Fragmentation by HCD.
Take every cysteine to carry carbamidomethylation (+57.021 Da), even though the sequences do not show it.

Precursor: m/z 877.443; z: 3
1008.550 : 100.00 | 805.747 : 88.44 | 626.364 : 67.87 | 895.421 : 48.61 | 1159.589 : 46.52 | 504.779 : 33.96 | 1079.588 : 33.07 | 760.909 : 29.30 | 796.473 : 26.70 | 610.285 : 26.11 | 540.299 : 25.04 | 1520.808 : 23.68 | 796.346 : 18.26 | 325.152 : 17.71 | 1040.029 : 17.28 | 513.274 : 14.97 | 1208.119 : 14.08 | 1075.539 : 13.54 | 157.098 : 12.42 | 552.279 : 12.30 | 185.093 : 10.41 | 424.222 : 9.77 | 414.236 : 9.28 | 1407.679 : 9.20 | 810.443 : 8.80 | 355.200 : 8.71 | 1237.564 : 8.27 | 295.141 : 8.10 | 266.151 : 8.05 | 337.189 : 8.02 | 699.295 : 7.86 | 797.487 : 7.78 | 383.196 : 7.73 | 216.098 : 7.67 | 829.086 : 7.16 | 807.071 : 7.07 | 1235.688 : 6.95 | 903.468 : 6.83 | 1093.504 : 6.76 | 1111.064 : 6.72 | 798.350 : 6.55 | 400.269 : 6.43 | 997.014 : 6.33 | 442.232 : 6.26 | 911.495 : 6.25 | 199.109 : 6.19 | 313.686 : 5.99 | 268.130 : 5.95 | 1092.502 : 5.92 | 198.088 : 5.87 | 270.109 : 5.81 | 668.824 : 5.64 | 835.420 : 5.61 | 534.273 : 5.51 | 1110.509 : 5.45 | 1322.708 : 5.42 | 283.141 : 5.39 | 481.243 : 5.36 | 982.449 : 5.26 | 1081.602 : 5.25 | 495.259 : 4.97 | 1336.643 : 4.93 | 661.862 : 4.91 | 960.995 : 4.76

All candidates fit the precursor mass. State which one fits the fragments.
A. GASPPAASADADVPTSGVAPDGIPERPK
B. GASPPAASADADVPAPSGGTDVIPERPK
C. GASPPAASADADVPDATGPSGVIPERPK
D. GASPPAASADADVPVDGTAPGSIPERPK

Answer: A (GASPPAASADADVPTSGVAPDGIPERPK).

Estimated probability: 0.99
Fragment annotation:
* 157.10 = internal GV
* 185.09 = internal SP
* 198.09 = b3-H2O
* 199.11 = internal PT
* 216.10 = b3
* 266.15 = internal PPA
* 270.11 = internal PDG
* 295.14 = b4-H2O
* 313.69 = y5(2+)
* 337.19 = internal PPAA
* 383.20 = internal ADVP
* 400.27 = y3
* 424.22 = internal PPAAS
* 442.23 = internal PTSGV
* 481.24 = b6
* 495.26 = internal PPAASA
* 504.78 = y9(2+)
* 534.27 = b7-H2O
* 540.30 = y10(2+)
* 552.28 = b7
* 626.36 = y5
* 661.86 = y13(2+)
* 760.91 = y15(2+)
* 796.47 = y7
* 805.75 = y25(3+)
* 810.44 = y16(2+)
* 903.47 = y18(2+)
* 911.50 = y8
* 961.00 = y19(2+)
* 1008.55 = y9
* 1040.03 = y21(2+)
* 1075.54 = y22(2+)
* 1079.59 = y10
* 1092.50 = b13-H2O
* 1093.50 = b13-H2O iso1
* 1110.51 = b13
* 1111.06 = y23(2+)
* 1159.59 = y24(2+)
* 1208.12 = y25(2+)
* 1235.69 = y12
* 1322.71 = y13
* 1520.81 = y15